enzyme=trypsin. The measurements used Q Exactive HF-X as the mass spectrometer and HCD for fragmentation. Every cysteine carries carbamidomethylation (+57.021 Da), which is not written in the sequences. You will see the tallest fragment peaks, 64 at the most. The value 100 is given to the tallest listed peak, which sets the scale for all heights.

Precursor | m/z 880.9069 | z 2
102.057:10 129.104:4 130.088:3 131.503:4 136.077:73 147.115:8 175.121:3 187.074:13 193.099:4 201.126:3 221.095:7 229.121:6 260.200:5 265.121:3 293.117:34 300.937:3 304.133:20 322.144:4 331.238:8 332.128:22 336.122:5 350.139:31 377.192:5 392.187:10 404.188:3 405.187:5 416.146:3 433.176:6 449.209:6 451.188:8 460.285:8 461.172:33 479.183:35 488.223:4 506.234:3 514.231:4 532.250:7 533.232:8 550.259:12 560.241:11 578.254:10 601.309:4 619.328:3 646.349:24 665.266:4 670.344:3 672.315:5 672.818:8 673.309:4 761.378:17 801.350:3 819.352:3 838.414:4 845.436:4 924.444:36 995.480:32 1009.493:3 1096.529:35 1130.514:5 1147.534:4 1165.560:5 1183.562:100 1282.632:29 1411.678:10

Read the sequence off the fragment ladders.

Precursor record: m/z 880.9069 | charge 2+ | neutral mass 1759.799 Da.

The y series is read from the C-terminus and starts from water plus a proton (19.018):
y1 147.115: +128.097 = K
y2 260.200: +113.085 = L/I
y3 331.238: +71.038 = A
y4 460.285: +129.047 = E
y? 646.349: +186.064 = a gap (could be W, or A + D, or E + G, in either order)
y? 761.378: +115.029 = D
y? 924.444: +163.066 = Y
y? 995.480: +71.036 = A
y? 1096.529: +101.049 = T
y? 1183.562: +87.033 = S
y? 1282.632: +99.070 = V
y? 1411.678: +129.046 = E
Difference between MH+ and the last y ion: 349.13 = a gap (could be W + Y, in either order)

The b series is read from the N-terminus and starts from a proton (1.007):
b? 187.074: +186.067 = a gap (could be W, or A + D, or E + G, in either order)
b? 350.139: +163.065 = Y
b? 479.183: +129.044 = E
b? 578.254: +99.071 = V

Together the steps give <186.067>YEVSTAYD<186.064>EALK, with each open stretch written as its mass. Any L could be I.

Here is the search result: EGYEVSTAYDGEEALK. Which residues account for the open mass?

186.067 = EG (calculated 186.064)
186.064 = GE (calculated 186.064)
Whole peptide: calculated 1759.779 Da, measured 1759.799.

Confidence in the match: secure, 99%
Annotated peaks: 102.057 = a1 | 129.104 = y1-H2O | 130.088 = y1-NH3 | 136.077 = immonium Y | 147.115 = y1 | 187.074 = b2 | 193.099 = internal GY-CO | 201.126 = internal EV-CO | 221.095 = internal GY | 229.121 = internal EV | 260.200 = y2 | 265.121 = internal YE-CO | 293.117 = internal YE | 322.144 = a3 | 331.238 = y3 | 332.128 = b3-H2O | 336.122 = internal YDG | 350.139 = b3 | 392.187 = internal YEV | 449.209 = internal GYEV | 451.188 = a4 | 460.285 = y4 | 461.172 = b4-H2O | 479.183 = b4 | 550.259 = a5 | 560.241 = b5-H2O | 578.254 = b5 | 646.349 = y6 | 761.378 = y7 | 924.444 = y8 | 995.480 = y9 | 1096.529 = y10 | 1165.560 = y11-H2O | 1183.562 = y11 | 1282.632 = y12 | 1411.678 = y13